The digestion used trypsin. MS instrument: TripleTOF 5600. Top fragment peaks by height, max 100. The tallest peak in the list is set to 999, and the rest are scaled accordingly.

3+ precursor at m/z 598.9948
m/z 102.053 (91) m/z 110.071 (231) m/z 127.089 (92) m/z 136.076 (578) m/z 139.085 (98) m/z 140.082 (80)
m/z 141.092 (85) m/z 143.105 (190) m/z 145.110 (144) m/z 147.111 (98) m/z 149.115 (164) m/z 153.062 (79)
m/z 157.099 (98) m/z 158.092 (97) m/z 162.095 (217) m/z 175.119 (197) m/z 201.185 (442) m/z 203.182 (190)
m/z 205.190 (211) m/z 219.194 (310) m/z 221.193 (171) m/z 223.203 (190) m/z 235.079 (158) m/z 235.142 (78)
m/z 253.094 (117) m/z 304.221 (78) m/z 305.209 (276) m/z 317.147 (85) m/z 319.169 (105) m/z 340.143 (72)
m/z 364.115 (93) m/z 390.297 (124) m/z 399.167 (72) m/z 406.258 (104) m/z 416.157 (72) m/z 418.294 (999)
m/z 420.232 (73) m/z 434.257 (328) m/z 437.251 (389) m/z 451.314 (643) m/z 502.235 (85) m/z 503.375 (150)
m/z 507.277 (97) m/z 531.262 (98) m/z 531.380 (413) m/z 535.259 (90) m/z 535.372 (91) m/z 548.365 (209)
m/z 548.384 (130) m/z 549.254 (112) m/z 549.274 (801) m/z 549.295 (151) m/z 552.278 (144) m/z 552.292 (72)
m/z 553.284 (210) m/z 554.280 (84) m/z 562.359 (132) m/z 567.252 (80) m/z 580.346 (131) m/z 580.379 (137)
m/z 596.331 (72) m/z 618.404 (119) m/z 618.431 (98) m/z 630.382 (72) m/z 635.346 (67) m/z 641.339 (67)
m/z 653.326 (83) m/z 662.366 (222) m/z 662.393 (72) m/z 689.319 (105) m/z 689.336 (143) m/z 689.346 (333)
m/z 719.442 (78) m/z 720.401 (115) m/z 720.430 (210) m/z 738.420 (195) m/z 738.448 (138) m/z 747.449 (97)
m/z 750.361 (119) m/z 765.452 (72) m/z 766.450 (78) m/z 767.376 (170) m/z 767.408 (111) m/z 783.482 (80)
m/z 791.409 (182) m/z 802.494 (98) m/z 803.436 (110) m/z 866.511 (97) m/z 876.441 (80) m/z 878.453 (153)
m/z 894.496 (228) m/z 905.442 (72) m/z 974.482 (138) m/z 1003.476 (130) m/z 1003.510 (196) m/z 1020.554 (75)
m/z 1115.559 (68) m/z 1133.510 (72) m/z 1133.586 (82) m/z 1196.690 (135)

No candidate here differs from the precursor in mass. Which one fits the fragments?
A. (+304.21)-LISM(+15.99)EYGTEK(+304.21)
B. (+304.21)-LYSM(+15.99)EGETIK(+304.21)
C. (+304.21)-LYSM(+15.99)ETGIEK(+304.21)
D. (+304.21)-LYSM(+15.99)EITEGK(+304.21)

Answer: A

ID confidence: confident, 99%
Peak assignments: immonium E (102.05); immonium Y (136.08); intact tag (305.21); int(SM(+15.99)E) (364.12); a1+ (390.30); b1+ (418.29); y1+ (451.31); b2+ (531.38); y2-H2O+ (562.36); b3+ (618.40); y9++ (689.35); y4-H2O+ (720.43); y4+ (738.42); b4-H2O+ (747.45); b4+ (765.45); b5+ (894.50)